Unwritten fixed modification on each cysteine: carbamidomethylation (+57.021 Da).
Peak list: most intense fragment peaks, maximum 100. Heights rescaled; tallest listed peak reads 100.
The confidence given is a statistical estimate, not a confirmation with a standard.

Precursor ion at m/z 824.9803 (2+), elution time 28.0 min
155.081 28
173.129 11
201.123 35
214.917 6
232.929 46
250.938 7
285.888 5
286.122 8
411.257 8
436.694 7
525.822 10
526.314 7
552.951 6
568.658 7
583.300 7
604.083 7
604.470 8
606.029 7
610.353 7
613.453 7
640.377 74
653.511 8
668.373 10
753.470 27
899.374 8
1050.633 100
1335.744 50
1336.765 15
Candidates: {"TVIPGMPTVIPPGLTR": "high, 90%"}
Modifications: none
Elemental formula: C75H129N19O20S
Error: +4.8 ppm
Explained intensity: 69%
Backbone bonds with an ion: 6 of 15
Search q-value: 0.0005
Protein: Splicing factor 1 (SF1, Q15637)
Residues: 31-46
Order not fixed by the main ion series: T1-V2, G5-M6, P7-V9, P11-R16
Annotation: 155.081 = int PG | 173.129 = a2 | 201.123 = b2 | 286.122 = int PGM | 411.257 = b4 | 525.822 = y10^2 | 640.377 = y6 | 668.373 = y13^2 | 753.470 = y7 | 1050.633 = y10 | 1335.744 = y13

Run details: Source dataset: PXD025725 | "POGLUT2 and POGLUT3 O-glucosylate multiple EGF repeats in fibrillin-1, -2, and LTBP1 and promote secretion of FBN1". The specimen is from Homo sapiens. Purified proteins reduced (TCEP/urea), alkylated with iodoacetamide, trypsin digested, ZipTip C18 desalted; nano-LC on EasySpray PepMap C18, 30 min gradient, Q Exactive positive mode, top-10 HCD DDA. The sample: strain: HEK293T; material: recombinant protein purified from conditioned medium; genotype: wild type; protein: FBN2 N-terminal fragment. Protein digestion was performed with trypsin. Fragmentation was carried out by HCD, with Q Exactive as the instrument.